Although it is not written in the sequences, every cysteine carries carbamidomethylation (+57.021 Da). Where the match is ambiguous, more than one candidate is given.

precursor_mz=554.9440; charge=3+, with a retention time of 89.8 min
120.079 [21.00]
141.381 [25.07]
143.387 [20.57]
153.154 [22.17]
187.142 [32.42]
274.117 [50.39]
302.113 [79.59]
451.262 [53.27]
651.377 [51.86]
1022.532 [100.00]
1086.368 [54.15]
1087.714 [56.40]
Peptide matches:
1. DWIPEGEGQSLYIR, probability 0.85
Modifications: none
Molecular formula: C75H111N19O24
Monoisotopic mass: 1661.8049 Da
Error: +3.1 ppm
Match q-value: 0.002
Order taken from the database: D1-W2, I3-E5, G6-Q9, S10-L11, Y12-R14
Interpreted peaks: 451.262 y3, 651.377 y5, 1022.532 y9, 302.113 b2, 274.117 a2

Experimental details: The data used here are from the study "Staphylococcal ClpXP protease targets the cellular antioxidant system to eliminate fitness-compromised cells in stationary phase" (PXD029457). Sample from Staphylococcus aureus. Proteins were proteolysed with trypsin. The experiment used Orbitrap Fusion Lumos as its mass spectrometer.